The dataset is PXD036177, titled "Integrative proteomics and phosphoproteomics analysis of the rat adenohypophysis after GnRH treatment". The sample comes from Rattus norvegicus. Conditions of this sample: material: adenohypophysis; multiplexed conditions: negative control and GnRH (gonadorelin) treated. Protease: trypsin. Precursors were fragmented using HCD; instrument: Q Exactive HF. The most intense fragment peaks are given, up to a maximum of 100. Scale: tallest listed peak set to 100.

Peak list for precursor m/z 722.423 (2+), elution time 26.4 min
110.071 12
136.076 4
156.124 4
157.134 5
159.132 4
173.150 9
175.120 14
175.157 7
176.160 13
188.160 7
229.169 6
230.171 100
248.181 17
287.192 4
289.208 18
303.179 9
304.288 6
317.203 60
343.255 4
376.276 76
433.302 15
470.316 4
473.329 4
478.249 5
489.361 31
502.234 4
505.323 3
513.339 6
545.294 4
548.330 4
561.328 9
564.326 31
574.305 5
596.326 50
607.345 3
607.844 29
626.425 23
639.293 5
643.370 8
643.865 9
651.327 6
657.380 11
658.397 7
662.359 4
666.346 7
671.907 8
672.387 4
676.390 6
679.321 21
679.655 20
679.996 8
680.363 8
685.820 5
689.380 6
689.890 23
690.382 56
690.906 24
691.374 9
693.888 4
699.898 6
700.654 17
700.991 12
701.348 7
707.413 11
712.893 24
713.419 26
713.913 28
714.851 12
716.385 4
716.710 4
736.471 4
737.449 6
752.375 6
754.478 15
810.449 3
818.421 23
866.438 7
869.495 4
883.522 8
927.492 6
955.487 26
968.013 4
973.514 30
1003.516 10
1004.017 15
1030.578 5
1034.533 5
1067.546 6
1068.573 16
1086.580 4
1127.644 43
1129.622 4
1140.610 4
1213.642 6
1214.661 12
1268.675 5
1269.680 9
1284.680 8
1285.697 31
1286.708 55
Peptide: [TMT6plex]-SPFEQHIK[TMT6plex] (confident)
Mods: a TMT 6/10/11-plex tag on the N-terminus and a TMT 6/10/11-plex tag on K8 | Monoisotopic mass: 1442.8287 Da | Cleavages seen: 6 of 7 | From protein: Protein FAM3C (Fam3c, Q810F4) | Protein positions: 194-201 | Species: Rattus norvegicus | Observed mass: 1442.831 Da | Order not fixed by the main ion series: P2-F3
What each peak is: imm. H = 110.07, tag ion = 230.17, a1 = 289.21, b1 = 317.20, y1 = 376.28, b6^2 = 478.25, y2 = 489.36, internal PFEQ = 502.23, b3 = 561.33, y7^2 = 564.33, y3 = 626.43, internal PFEQH = 639.29, prec-18^2 = 713.42, prec-17^2 = 713.91, y4-18 = 736.47, y4-17 = 737.45, internal PFEQHI = 752.38, y4 = 754.48, b5 = 818.42, y5 = 883.52, a6 = 927.49, b6 = 955.49, b7 = 1068.57, y7 = 1127.64